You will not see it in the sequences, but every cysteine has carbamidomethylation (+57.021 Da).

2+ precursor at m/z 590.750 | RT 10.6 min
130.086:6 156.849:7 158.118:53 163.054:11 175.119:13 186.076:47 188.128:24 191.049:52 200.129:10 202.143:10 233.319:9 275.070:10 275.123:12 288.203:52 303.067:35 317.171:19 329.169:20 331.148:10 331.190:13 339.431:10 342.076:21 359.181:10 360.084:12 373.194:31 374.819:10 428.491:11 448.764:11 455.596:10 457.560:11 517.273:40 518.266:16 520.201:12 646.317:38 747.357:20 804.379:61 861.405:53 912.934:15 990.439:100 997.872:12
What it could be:
1. [Carbamyl]-M[Oxidation]EGGTENDLR (prob. 0.99)
Formula: C44H73N15O21S
Species: Homo sapiens
Measured neutral mass: 1179.485 Da
Order not fixed by the main ion series: N7-D8
Assignments: 163.054 a1, 175.119 y1, 191.049 b1, 288.203 y2, 517.273 y4, 646.317 y5, 747.357 y6, 804.379 y7, 861.405 y8, 990.439 y9

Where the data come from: Sample from Homo sapiens. Sample details: run type: fraction series; strain: HEK293; material: cells; fraction: 02. Protein digestion was performed with trypsin. The fragmentation method was HCD.